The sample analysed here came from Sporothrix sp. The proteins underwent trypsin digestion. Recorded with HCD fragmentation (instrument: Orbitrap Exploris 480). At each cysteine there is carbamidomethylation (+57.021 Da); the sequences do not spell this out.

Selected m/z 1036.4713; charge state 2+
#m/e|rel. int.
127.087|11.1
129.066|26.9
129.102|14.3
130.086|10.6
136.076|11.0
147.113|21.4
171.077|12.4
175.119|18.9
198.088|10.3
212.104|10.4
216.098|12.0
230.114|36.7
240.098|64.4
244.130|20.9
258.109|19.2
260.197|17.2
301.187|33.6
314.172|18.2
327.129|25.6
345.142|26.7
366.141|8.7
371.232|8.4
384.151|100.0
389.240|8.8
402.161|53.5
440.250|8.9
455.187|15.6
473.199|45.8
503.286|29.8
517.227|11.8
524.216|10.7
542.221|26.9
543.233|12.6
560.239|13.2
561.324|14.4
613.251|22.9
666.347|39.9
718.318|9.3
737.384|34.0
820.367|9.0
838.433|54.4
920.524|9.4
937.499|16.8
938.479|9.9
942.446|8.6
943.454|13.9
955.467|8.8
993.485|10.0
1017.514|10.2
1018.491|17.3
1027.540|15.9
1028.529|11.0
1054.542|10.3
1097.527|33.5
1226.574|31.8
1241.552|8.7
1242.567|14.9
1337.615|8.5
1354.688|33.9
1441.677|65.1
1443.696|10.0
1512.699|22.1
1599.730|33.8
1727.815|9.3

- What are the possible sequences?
  (ac)-SQSGASASQECVTAYNELK
Assignment confidence: near certain, 99%

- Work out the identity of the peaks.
  384.15	b4-H2O
1441.68	y12
240.10	b2-H2O
838.43	y7
402.16	b4
473.20	b5
666.35	y5
230.11	a2
737.38	y6
1599.73	y14
1097.53	y9
1226.57	y10
503.29	y4
129.07	internal GA
542.22	b6-H2O
345.14	b3
327.13	b3-H2O
613.25	b7-H2O
1512.70	y13
147.11	y1
258.11	b2
260.20	y2
937.50	y8
455.19	b5-H2O
129.10	y1-H2O
560.24	b6
216.10	internal QS
136.08	imm(Y)
130.09	y1-NH3
198.09	internal QS-H2O
389.24	y3
1337.62	y11-NH3
371.23	y3-H2O

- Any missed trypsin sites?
  No, none.

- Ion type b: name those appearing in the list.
  b2, b3, b4, b5 and b6.

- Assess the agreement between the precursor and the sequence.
  The m/z calculates to 1036.4655, so the error is +5.6 ppm.